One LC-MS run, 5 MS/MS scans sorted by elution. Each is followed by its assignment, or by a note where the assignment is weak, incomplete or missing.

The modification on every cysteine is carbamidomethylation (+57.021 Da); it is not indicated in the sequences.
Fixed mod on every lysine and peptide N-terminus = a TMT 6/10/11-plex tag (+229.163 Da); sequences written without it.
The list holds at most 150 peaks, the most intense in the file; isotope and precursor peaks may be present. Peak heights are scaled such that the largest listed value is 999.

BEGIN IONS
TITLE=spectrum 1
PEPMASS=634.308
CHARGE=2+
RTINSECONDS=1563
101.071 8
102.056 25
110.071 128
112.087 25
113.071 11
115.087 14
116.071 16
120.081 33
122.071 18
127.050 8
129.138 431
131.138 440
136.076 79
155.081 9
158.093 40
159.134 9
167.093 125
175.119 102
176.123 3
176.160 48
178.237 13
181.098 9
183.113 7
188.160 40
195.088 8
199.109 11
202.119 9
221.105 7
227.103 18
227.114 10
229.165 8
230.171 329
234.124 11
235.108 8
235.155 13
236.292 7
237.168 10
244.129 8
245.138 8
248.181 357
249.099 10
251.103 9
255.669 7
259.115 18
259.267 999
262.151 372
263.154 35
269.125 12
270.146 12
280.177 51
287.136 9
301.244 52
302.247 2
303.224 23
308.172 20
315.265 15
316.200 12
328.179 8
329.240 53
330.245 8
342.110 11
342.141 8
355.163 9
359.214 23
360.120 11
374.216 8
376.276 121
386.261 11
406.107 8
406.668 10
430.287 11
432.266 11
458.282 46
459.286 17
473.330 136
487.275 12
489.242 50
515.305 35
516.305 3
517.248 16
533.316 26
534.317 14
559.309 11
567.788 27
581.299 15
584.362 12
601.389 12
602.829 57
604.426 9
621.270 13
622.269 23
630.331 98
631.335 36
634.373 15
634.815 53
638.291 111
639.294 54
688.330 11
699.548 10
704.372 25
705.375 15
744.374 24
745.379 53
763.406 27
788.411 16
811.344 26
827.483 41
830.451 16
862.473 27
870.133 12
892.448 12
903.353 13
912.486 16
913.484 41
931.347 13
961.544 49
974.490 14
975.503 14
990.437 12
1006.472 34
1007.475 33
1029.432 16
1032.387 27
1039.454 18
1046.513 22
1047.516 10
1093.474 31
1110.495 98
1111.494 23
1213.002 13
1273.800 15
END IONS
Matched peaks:
131.138: reporter ion
129.138: reporter ion
262.151: y2
230.171: whole tag
638.291: y5
175.119: y1
630.331: b4
639.294: y5 M+1
329.240: b1
301.244: a1
458.282: b2
158.093: y1-NH3
631.335: b4 M+1
263.154: y2 M+1
515.305: b3
1006.472: b7
120.081: imm. F
1007.475: b7 M+1
112.087: imm. R-NH3
102.056: imm. E
744.374: b5
459.286: b2 M+1
621.270: y5-NH3
430.287: a2
330.245: b1 M+1
516.305: b3 M+1
176.123: y1 M+1
302.247: a1 M+1
Candidate sequences:
1) VEGN[Deamidated]NFDSR: 0.99
Elemental formula: C50[13C]4H83N14[15N]O20; Explained intensity: 40%; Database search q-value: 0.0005; Measured neutral mass: 1266.601 Da

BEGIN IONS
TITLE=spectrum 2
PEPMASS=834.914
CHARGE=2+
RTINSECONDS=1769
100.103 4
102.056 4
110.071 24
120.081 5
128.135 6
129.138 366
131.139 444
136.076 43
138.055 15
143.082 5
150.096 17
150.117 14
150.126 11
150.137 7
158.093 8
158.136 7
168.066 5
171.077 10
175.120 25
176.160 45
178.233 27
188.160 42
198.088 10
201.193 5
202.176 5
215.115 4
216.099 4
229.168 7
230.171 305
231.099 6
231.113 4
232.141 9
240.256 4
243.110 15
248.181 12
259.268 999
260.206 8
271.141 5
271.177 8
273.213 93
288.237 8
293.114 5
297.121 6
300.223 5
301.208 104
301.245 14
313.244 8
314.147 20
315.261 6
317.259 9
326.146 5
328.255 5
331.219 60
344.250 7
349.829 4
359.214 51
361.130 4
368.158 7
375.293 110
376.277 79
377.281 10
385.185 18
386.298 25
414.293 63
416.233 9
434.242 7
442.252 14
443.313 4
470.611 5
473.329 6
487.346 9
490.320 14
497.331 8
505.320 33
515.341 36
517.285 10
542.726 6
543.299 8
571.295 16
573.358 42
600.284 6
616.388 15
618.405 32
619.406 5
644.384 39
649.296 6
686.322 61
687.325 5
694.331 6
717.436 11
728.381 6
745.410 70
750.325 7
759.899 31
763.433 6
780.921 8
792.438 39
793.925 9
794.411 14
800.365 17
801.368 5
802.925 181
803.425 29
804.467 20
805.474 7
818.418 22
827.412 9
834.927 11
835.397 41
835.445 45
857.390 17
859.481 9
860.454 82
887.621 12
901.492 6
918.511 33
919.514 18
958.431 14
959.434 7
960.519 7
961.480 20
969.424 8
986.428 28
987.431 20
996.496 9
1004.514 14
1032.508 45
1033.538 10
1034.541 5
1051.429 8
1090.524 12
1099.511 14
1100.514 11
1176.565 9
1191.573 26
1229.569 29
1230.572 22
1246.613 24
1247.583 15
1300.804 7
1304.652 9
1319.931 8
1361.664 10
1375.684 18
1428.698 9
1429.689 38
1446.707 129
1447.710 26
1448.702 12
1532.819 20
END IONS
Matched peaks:
131.139: reporter ion
129.138: reporter ion
230.171: whole tag
376.277: y1
686.322: b4-CH4SO
331.219: a1
359.214: b1
505.320: y2
918.511: y6
618.405: y3
986.428: b7-CH4SO
987.431: b7-CH4SO M+1
804.467: y5
919.514: y6 M+1
800.365: b5-CH4SO
857.390: b6-CH4SO
571.295: b3-CH4SO
1099.511: b8-CH4SO
442.252: b2-CH4SO
1100.514: b8-CH4SO M+1
1033.538: y7
377.281: y1 M+1
750.325: b4
805.474: y5 M+1
901.492: y6-NH3
128.135: reporter ion
801.368: b5-CH4SO M+1
687.325: b4-CH4SO M+1
619.406: y3 M+1
1034.541: y7 M+1
102.056: imm. E
Candidate sequences:
1) EM[Oxidation]EDNGELEK with an M+1 precursor: 0.90
Elemental formula: C63[13C]8H116N14[15N]2O27S; Explained intensity: 34%; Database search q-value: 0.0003; Measured neutral mass: 1667.813 Da (M+1 peak)

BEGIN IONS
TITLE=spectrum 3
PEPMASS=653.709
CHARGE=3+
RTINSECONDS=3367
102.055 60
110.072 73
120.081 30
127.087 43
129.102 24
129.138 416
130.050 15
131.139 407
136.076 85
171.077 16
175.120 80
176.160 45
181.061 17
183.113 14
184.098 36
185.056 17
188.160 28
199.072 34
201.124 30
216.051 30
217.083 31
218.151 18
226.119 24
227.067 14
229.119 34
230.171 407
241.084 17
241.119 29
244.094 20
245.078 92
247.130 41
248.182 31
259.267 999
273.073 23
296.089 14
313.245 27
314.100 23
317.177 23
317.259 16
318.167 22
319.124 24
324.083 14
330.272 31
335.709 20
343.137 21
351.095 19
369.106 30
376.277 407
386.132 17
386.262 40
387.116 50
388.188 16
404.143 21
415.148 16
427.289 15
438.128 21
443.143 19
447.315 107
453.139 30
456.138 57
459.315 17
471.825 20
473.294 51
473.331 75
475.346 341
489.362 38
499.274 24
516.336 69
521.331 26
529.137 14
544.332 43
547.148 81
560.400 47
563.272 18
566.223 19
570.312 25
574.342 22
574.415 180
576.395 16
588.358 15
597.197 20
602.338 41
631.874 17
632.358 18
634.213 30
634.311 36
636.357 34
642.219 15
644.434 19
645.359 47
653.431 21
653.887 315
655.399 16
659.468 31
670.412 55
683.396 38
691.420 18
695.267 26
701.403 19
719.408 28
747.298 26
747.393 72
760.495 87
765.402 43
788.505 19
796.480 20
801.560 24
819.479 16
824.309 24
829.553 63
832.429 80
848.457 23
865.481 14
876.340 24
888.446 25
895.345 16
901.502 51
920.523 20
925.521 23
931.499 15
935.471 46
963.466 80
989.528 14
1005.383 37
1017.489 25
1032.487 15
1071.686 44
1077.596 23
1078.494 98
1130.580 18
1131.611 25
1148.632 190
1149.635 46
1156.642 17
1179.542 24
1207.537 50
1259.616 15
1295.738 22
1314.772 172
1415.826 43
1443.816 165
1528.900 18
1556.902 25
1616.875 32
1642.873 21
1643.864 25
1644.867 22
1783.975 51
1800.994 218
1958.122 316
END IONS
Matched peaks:
129.138: reporter ion
131.139: reporter ion
230.171: whole tag
1314.772: b7
1443.816: b8
175.120: y1
829.553: b3
102.055: imm. E
645.359: y5
1071.686: b5
1415.826: a8
1616.875: y11
1556.902: b9
888.446: y7
1017.489: y8
801.560: a3
471.825: b4(2+)
1528.900: a9
1130.580: y9
819.479: b10-H2O(2+)
1259.616: y10
Candidate sequences:
1) LKELEQN[Deamidated]EIVER: 0.65
Measured neutral mass: 1958.105 Da

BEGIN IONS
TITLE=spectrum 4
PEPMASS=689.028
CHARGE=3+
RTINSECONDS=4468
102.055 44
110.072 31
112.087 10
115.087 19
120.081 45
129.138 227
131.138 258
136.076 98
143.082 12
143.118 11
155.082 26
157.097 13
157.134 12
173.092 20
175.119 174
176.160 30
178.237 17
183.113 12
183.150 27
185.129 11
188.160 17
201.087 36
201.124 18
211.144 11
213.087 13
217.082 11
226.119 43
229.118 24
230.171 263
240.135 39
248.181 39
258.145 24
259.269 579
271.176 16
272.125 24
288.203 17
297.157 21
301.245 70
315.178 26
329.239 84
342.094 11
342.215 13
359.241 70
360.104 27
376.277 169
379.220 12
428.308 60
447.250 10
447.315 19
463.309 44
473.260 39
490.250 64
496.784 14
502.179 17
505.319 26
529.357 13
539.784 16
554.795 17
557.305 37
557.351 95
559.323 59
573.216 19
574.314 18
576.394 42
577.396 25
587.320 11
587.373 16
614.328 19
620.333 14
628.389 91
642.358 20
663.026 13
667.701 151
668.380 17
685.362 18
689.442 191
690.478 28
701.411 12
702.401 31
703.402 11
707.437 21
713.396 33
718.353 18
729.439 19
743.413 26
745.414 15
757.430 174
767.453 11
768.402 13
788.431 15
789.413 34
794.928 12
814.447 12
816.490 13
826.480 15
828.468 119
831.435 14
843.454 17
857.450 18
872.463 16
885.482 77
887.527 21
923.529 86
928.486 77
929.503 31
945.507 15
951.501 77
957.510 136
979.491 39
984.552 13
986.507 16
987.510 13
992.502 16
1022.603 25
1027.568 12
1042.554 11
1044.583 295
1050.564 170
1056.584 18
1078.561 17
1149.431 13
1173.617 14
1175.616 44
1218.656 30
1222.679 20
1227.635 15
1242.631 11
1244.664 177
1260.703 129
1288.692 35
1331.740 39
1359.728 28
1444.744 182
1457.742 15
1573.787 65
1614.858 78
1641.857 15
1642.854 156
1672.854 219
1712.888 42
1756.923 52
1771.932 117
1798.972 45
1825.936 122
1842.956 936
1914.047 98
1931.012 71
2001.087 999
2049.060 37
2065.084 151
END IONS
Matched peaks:
230.171: whole tag
131.138: reporter ion
129.138: reporter ion
1672.854: y16-CH4SO
1444.744: y14-CH4SO
1244.664: y12-CH4SO
757.430: b5
175.119: y1
1050.564: a8
1642.854: b14-CH4SO
2065.084: precursor
667.701: precursor-CH4SO(3+)
1260.703: a10
828.468: b6
557.351: b3
628.389: b4
923.529: y9-CH4SO
329.239: b1
951.501: a7
301.245: a1
359.241: y3
1573.787: y15-CH4SO
428.308: b2
559.323: y5
1175.616: b9
102.055: imm. E
1331.740: a11
979.491: b7
1288.692: b10
713.396: y7-CH4SO
1359.728: b11
1022.603: y10-CH4SO
642.358: y6-CH4SO
729.439: a5
1078.561: b8
288.203: y2
271.176: y2-NH3
872.463: y8-H2O
826.480: y8-CH4SO
529.357: a3
342.215: y3-NH3
112.087: imm. R-NH3
Candidate sequences:
1) VVEAEAEVPLAM[Oxidation]AEALR, carrying a sodium ion in place of a proton (+21.982 Da) at an undetermined site: 0.40
Measured neutral mass: 2064.062 Da

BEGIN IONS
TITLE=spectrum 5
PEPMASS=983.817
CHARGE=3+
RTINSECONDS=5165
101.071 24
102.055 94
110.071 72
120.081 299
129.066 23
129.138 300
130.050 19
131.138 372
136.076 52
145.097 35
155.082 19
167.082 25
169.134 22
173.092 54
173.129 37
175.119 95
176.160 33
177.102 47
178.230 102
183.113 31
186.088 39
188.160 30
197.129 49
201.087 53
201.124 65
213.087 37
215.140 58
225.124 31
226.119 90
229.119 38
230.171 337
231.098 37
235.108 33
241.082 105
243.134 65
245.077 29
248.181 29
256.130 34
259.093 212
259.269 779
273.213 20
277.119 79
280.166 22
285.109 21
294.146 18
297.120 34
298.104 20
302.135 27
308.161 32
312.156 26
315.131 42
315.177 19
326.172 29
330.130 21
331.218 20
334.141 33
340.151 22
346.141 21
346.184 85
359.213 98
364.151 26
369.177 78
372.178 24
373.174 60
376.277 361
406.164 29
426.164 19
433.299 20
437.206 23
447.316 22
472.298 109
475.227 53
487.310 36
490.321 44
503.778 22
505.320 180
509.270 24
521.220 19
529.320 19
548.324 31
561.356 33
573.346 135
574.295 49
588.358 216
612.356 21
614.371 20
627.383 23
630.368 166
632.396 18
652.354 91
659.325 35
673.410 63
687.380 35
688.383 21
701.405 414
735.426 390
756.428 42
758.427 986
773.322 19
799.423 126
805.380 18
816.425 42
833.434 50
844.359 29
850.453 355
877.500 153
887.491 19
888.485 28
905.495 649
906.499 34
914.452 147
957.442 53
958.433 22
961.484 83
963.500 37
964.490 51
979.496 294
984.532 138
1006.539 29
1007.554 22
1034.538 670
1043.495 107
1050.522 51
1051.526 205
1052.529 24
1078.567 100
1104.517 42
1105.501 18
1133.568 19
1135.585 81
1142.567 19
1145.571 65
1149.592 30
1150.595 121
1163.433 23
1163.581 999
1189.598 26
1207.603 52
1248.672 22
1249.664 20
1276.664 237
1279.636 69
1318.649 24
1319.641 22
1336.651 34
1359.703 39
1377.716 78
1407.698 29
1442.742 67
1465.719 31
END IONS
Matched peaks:
1163.581: b9
758.427: b6
1034.538: b8
905.495: b7
701.405: b5
735.426: y4-CH4SO
131.138: reporter ion
376.277: y1
850.453: y5-CH4SO
230.171: whole tag
129.138: reporter ion
120.081: imm. F
979.496: y6-CH4SO
1276.664: b10
588.358: y3-CH4SO
259.093: int. EE
505.320: y2
630.368: b4
877.500: a7
914.452: y5
573.346: b3
799.423: y4
472.298: b2
1043.495: y6
241.082: int. EE-H2O
1078.567: y7-CH4SO
359.213: b1
102.055: imm. E
652.354: y3
1135.585: a9
277.119: int. FE
1377.716: b11
243.134: int. EL
1145.571: b9-H2O
201.124: int. EV-CO
673.410: a5
215.140: int. LT
173.092: int. TA
201.087: int. AE
1207.603: y8-CH4SO
197.129: int. LT-H2O
1359.703: b11-H2O
186.088: int. GAG
229.119: int. EV
231.098: int. EE-CO
487.310: y2-H2O
145.097: int. TA-CO
906.499: b7 M+1
1336.651: y9-CH4SO
334.141: int. GFE
225.124: int. EL-H2O
1006.539: a8
245.077: int. EN[Deamidated]
406.164: int. FEE
302.135: int. TAE
372.178: int. EEL
101.071: int. GA-CO
129.066: int. GA
1248.672: a10
612.356: b4-H2O
330.130: int. AEE
331.218: a1
155.082: int. TA-H2O
887.491: b7-H2O
1142.567: y7
Candidate sequences:
1) ELTGAGFEELTTAEEVEN[Deamidated]FM[Oxidation]EK: 0.99
Elemental formula: C123[13C]8H203N25[15N]2O47S; Explained intensity: 71%; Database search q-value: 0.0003; Measured neutral mass: 2948.429 Da

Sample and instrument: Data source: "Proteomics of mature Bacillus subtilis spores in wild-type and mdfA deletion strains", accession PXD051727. The material is from Bacillus subtilis PY79. Conditions of this sample: strain: PY79; material: mature spores; extract: high pH reversed-phase peptide fraction; fraction: 1. The protease here was trypsin. Data were collected on Orbitrap Fusion.